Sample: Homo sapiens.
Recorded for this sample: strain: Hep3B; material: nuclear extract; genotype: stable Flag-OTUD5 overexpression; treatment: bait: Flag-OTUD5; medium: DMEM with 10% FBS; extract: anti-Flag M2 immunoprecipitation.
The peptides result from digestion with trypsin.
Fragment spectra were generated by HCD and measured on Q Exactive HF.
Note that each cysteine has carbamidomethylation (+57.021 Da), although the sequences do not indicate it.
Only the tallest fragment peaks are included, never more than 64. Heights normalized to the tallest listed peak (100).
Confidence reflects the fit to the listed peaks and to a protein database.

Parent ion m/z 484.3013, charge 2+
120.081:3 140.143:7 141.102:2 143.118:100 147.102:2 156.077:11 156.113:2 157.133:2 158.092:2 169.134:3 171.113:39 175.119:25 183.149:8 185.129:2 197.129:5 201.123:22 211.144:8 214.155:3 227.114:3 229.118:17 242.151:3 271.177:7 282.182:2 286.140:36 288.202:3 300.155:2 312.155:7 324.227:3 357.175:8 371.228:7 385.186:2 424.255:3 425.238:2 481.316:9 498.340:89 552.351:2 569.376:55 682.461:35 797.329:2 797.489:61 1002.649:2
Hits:
#1 GLDLAPILR	confident
Modified residues: none | Theoretical neutral mass: 966.5862 Da | Backbone bonds with an ion: 6 of 8 | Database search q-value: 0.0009 | Neutral mass: 966.588 Da | Peptide ends: one end was not made by the enzyme
Peak identities: [(143.118, "a2"), (157.133, "internal LA-CO"), (158.092, "y1-NH3"), (171.113, "b2"), (175.119, "y1"), (183.149, "internal PI-CO"), (185.129, "internal LA"), (201.123, "internal LD-CO"), (211.144, "internal PI"), (229.118, "internal LD"), (271.177, "y2-NH3"), (282.182, "internal LAP"), (286.140, "b3"), (288.202, "y2"), (300.155, "internal DLA"), (324.227, "internal PIL"), (481.316, "y4-NH3"), (498.340, "y4"), (552.351, "y5-NH3"), (569.376, "y5"), (682.461, "y6"), (797.489, "y7")]